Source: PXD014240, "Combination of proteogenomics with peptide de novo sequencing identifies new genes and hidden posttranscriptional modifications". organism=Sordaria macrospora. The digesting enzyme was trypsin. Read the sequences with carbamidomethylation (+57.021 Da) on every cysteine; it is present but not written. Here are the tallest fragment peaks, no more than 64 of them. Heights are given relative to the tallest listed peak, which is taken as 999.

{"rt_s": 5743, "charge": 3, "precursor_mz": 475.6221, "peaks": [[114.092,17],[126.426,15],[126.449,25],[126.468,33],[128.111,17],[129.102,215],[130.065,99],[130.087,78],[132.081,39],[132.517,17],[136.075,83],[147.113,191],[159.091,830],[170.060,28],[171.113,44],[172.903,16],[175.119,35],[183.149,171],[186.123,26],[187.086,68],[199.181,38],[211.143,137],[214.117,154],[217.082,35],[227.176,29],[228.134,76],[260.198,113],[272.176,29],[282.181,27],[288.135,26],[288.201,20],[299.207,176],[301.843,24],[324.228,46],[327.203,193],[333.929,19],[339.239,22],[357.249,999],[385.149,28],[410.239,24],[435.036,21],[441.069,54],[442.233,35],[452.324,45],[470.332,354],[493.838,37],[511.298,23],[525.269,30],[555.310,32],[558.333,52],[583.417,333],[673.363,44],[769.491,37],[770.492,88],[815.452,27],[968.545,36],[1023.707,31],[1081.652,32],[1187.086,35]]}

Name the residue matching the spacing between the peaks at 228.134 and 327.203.
They sit 99.069 apart, and that matches valine (V) (residue mass 99.068).

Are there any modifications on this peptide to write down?
No modification to report.

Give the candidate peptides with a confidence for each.
IGGVLDTWLLPLK, secure

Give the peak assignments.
{"357.249": "y3", "159.091": "imm. W", "470.332": "y4", "583.417": "y5", "129.102": "y1-H2O", "327.203": "b4", "147.113": "y1", "299.207": "a4", "183.149": "internal-LP-CO", "214.117": "internal-GGV", "211.143": "internal-LP", "260.198": "y2", "130.087": "y1-NH3", "228.134": "b3", "324.228": "internal-LLP", "452.324": "y4-H2O", "171.113": "b2", "199.181": "internal-LL-CO", "769.491": "y6", "968.545": "y8-NH3", "217.082": "internal-DT", "555.310": "b6", "227.176": "internal-LL", "288.135": "internal-TW", "339.239": "y3-H2O"}

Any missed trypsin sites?
None were missed.

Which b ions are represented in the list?
b2, b3, b4 and b6.

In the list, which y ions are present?
y1, y2, y3, y4, y5 and y6.